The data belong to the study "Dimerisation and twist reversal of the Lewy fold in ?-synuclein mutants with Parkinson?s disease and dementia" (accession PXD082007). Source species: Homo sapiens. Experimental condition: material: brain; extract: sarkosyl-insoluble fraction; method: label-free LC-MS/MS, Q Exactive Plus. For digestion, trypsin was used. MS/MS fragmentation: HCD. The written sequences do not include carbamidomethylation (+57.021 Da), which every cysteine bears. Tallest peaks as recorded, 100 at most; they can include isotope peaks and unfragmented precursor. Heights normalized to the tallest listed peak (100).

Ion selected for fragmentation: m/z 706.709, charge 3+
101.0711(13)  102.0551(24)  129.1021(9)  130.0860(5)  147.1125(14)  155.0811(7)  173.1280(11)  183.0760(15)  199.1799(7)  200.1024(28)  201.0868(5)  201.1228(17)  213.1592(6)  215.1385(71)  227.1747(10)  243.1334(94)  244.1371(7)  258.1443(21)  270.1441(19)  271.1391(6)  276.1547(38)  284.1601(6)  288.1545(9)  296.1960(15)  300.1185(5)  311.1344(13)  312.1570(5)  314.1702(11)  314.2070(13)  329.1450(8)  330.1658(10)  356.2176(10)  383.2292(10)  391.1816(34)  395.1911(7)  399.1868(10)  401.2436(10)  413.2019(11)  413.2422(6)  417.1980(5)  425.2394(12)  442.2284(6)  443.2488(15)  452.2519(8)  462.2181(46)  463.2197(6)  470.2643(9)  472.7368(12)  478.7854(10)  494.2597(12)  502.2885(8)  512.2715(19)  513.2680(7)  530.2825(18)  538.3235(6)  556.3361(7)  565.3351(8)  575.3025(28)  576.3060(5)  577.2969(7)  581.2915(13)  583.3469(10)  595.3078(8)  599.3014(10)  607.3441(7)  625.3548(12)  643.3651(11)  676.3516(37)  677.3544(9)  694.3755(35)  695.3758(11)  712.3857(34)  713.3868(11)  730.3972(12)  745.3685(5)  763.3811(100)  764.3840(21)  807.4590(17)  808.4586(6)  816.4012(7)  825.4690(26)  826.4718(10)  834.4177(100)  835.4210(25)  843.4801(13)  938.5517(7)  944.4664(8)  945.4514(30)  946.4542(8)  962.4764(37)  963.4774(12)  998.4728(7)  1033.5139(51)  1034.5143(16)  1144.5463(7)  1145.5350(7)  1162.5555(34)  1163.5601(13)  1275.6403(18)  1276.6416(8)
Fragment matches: 147.1125 (y1), 276.1547 (y2), 391.1816 (y3), 462.2181 (y4), 575.3025 (y5), 288.1545 (y5 2+), 676.3516 (y6), 763.3811 (y7), 834.4177 (y8), 962.4764 (y9), 1033.5139 (y10), 1162.5555 (y11), 1275.6403 (y12), 243.1334 (b2), 330.1658 (b3), 530.2825 (b5), 643.3651 (b6), 730.3972 (b7), 843.4801 (b8), 129.1021 (y1-H2O), 130.0860 (y1-NH3), 258.1443 (y2-H2O), 745.3685 (y7-H2O), 816.4012 (y8-H2O), 944.4664 (y9-H2O), 945.4514 (y9-NH3), 472.7368 (y9-H2O 2+), 1144.5463 (y11-H2O), 1145.5350 (y11-NH3), 312.1570 (b3-H2O), 413.2019 (b4-H2O), 512.2715 (b5-H2O), 625.3548 (b6-H2O), 712.3857 (b7-H2O), 825.4690 (b8-H2O), 938.5517 (b9-H2O), 215.1385 (a2), 502.2885 (a5), 173.1280 (int. TV-CO), 183.0760 (int. EA-H2O), 199.1799 (int. IL-CO), 200.1024 (int. AQ), 201.0868 (int. EA), 201.1228 (int. TV), 213.1592 (int. VL), 227.1747 (int. IL), 271.1391 (int. AQA), 296.1960 (int. TVL-H2O), 311.1344 (int. EAQ-H2O), 314.1702 (int. LEA), 314.2070 (int. TVL), 329.1450 (int. EAQ), 356.2176 (int. ILE), 417.1980 (int. ESTV), 442.2284 (int. LEAQ), 443.2488 (int. SILE), 101.0711 (immonium Q), 102.0551 (immonium E), 244.1371 (b2 M+1), 463.2197 (y4 M+1), 576.3060 (y5 M+1), 677.3544 (y6 M+1), 713.3868 (b7-H2O M+1), 764.3840 (y7 M+1), 826.4718 (b8-H2O M+1), 835.4210 (y8 M+1), 946.4542 (y9-NH3 M+1), 963.4774 (y9 M+1), 1034.5143 (y10 M+1), 1163.5601 (y11 M+1), 1276.6416 (y12 M+1)
What it could be:
- LESTVLSILEAQASTLADEK	very high, 99%
Mods: none | Molecular formula: C91H156N22O35 | Explained intensity: 83% | Bonds covered: 17 of 19 | Organism: Homo sapiens | Precursor neutral mass: 2117.105 Da